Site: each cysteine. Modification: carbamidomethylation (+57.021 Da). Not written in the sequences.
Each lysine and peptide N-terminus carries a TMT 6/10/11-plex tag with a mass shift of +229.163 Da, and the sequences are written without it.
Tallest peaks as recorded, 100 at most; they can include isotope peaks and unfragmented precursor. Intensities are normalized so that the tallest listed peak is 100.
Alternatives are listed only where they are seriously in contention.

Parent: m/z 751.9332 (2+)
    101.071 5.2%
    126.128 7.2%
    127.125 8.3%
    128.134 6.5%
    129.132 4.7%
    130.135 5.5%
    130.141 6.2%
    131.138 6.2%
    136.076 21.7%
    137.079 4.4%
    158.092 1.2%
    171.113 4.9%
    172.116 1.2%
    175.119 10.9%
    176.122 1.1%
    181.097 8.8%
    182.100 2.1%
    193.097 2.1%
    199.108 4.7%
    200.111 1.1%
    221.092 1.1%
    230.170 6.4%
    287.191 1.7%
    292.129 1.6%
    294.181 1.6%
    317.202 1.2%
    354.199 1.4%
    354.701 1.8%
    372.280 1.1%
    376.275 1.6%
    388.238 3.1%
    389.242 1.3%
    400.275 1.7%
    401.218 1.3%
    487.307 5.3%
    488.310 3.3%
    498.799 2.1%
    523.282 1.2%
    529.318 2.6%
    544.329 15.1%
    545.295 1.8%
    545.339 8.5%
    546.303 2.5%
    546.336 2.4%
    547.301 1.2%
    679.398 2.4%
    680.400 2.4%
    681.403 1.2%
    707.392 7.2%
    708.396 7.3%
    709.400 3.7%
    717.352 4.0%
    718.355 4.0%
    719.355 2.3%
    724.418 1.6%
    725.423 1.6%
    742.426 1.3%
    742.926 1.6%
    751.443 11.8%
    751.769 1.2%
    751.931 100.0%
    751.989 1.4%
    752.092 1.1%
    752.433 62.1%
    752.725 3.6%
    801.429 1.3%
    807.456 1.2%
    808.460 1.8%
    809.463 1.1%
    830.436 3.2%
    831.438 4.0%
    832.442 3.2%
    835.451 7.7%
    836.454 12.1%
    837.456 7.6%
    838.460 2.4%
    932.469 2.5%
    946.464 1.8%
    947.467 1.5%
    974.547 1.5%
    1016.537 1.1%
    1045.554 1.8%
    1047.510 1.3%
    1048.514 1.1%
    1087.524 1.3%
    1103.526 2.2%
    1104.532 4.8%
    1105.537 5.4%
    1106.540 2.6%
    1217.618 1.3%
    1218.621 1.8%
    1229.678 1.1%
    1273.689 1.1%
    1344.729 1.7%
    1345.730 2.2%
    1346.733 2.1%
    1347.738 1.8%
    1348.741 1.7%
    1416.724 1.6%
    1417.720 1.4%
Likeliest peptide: GLESQGMILAVR
Estimated confidence: 0.90
Molecular formula: C62[13C]4H116N17[15N]O19S | Precursor error: +1.9 ppm | Cleavages seen: 8 of 11 | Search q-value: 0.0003 | Organism: Oceanidesulfovibrio marinus | Stretches of unproven order: S4-G6, L9-A10
Labelled peaks: immonium Q 101.071; reporter ion 126.128; reporter ion 127.125; reporter ion 128.134; reporter ion 129.132; reporter ion 130.135; reporter ion 130.141; reporter ion 131.138; y1-NH3 158.092; y1 175.119; y1 iso1 176.122; tag ion 230.170; b1 287.191; a2 372.280; b2 400.275; b3 529.318; y7-NH3 742.426; p-H2O 2+ 742.926; p 2+ 751.931; p 2+ iso1 752.433; b6 801.429; b7 932.469; y9 974.547; b8 1045.554; b10 1229.678

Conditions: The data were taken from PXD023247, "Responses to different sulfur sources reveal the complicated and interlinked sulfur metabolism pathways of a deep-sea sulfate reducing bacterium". Organism(s): Oceanidesulfovibrio marinus. The sample: run type: fraction series; strain: CS1; material: cells. The digestion used trypsin. The mass spectrometer used was Q Exactive Plus, with HCD as the fragmentation method.